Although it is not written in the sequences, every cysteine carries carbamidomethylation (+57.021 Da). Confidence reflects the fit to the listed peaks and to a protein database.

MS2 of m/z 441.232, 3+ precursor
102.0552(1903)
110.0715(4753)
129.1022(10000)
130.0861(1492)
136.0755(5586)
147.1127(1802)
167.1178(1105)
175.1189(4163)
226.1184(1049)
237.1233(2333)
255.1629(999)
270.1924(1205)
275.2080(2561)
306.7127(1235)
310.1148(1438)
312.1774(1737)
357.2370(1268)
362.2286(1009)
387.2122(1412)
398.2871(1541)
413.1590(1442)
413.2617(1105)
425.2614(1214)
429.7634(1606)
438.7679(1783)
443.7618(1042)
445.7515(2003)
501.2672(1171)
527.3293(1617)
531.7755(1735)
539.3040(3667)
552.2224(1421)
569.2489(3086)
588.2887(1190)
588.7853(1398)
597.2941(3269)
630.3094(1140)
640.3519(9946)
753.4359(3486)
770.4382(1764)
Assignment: KMGDHLTNLHR
Confidence: almost certain
Molecular formula: C55H92N20O16S
Share of listed intensity explained: 48%
Bonds covered: 9 of 10
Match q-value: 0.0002
Taxon: Homo sapiens
Neutral mass: 1320.674 Da
Order not fixed by the main ion series: G3-D4
Identified fragments: y5 (640.3519) | immonium H (110.0715) | y1 (175.1189) | y4 (539.3040) | y6 (753.4359) | y10++ (597.2941) | b5 (569.2489) | y7++ (445.7515) | y2 (312.1774) | y9++ (531.7755) | internal GDH (310.1148) | b5-NH3 (552.2224) | y10-NH3++ (588.7853) | y3 (425.2614) | y10-H2O++ (588.2887)

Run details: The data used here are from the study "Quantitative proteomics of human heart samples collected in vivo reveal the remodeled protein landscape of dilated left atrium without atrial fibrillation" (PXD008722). The sample was sourced from Homo sapiens. Conditions of this sample: material: right atrium biopsy; clinical group: mitral valve regurgitation; fraction: 1. Digested with trypsin. Instrument: Q Exactive (fragmentation by HCD).